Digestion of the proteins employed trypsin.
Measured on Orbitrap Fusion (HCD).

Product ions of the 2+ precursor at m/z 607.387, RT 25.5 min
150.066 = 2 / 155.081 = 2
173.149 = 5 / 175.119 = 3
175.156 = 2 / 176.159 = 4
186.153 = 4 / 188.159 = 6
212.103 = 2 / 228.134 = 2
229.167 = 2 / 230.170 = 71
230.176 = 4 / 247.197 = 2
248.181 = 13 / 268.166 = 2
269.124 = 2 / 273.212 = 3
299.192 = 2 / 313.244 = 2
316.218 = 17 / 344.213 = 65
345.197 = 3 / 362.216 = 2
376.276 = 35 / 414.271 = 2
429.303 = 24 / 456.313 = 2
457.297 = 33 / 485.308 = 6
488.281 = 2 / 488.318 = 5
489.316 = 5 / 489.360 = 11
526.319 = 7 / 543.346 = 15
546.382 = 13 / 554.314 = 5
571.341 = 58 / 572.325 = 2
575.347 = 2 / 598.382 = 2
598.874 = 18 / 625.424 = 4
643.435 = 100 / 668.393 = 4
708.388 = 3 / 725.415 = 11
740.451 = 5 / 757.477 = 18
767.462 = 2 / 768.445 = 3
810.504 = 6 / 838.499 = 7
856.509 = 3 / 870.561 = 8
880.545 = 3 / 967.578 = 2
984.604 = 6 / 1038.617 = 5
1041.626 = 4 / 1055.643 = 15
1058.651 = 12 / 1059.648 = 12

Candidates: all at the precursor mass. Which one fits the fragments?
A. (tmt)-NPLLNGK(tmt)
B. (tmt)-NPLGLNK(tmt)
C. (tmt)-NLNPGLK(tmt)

(tmt)-NLNPGLK(tmt) (C). A count of matched b and y ions gives 4 for A, 4 for B and 12 for C.

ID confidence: 99%
Peak labels: y1 376.276 | y2 489.360 | y3 546.382 | y4 643.435 | y5 757.477 | y6 870.561 | b1 344.213 | b2 457.297 | b3 571.341 | b4 668.393 | b5 725.415 | b6 838.499 | y4-H2O 625.424 | y5-NH3 740.451 | b3-NH3 554.314 | b5-NH3 708.388 | a1 316.218 | a2 429.303 | a3 543.346 | a6 810.504 | precursor-H2O++ 598.382 | precursor-NH3++ 598.874 | internal-PG 155.081 | internal-NP 212.103 | internal-LN 228.134 | internal-PGL 268.166 | internal-NPG 269.124 | whole tag 230.170